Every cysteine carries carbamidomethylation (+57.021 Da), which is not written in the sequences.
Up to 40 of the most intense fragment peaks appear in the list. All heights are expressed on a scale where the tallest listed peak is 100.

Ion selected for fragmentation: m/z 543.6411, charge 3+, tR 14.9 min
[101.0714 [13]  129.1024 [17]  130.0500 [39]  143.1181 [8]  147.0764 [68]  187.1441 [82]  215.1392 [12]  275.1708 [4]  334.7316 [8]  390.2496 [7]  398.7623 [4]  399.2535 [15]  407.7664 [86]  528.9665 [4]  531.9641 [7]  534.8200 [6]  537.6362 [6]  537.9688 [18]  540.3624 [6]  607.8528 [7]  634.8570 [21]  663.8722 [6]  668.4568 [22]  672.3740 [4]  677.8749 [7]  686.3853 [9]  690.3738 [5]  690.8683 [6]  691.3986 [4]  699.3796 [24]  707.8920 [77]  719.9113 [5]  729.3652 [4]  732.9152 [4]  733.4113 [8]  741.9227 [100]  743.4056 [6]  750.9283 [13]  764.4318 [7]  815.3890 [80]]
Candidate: TIAEERDKRLAAKQ, 98%
Calculated monoisotopic mass: 1627.9006 Da | Intensity explained: 80% | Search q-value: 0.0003 | Precursor neutral mass: 1627.901 Da | Residues whose order the peaks leave open: E5-D7, K8-A12
Marked peaks: 741.9227 = b13(2+), 407.7664 = y7(2+), 187.1441 = a2, 815.3890 = b7, 707.8920 = y12(2+), 147.0764 = y1, 130.0500 = y1-17, 699.3796 = y12-17(2+), 537.9688 = parent-17(3+), 399.2535 = y7-17(2+), 101.0714 = immonium Q, 215.1392 = b2, 733.4113 = b13-17(2+), 607.8528 = y10(2+), 677.8749 = b12(2+), 764.4318 = y13(2+), 534.8200 = y9-17(2+), 537.6362 = parent-18(3+), 732.9152 = b13-18(2+), 672.3740 = y11(2+), 275.1708 = y2

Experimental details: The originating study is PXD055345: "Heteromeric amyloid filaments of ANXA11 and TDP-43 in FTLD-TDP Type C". Sample species: Homo sapiens. Sample conditions: material: prefrontal cortex, sarkosyl-insoluble filament extract; clinical group: FTLD-TDP type C; extract: sarkosyl-insoluble, chymotrypsin digest; fraction: 1. Digestion of the proteins employed chymotrypsin. The peptide ions were fragmented by HCD; the mass spectrometer was Q Exactive Plus.